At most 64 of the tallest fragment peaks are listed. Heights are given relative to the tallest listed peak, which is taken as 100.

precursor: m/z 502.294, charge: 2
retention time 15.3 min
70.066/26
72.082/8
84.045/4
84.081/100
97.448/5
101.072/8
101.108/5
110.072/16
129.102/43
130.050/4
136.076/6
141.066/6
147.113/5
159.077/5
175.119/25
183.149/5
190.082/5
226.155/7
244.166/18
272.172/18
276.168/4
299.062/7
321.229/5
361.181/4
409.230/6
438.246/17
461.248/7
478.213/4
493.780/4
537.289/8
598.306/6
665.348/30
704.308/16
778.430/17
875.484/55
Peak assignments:
mz,ion
175.119,y(1) +R
272.172,y(2) +P
409.230,y(3) +H
537.289,y(4) +Q
665.348,y(5) +Q
778.430,y(6) +L
875.484,y(7) +P
438.246,y(7)++
226.155,b(2) +KP
321.229,b(3)-H2O
101.108,a(1)
493.780,parent-NH3++
70.066,P immonium
84.045,Q-NH3 immonium
84.081,K-NH3 immonium
101.072,Q immonium
110.072,H immonium
Best match: KPLQQHPR
Probability: 0.99
Modifications: none
Share of listed intensity explained: 69%
Bonds covered: 7 of 7
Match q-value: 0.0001
Source protein: Sorbin and SH3 domain-containing protein 1 (Sorbs1, Q62417)
Precursor neutral mass: 1002.573 Da
Order taken from the database: none

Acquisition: Derived from Mus musculus. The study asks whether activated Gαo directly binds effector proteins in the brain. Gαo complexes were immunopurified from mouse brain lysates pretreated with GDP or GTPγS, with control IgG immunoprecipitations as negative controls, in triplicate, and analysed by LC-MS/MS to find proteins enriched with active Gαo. Sample conditions: material: whole brain lysate immunoprecipitate; treatment: anti-Gαo IP, GDP; dose: 100 µM nucleotide; extract: gel plug in-gel tryptic digest. The proteins were cleaved with trypsin. The instrument was Q Exactive Plus.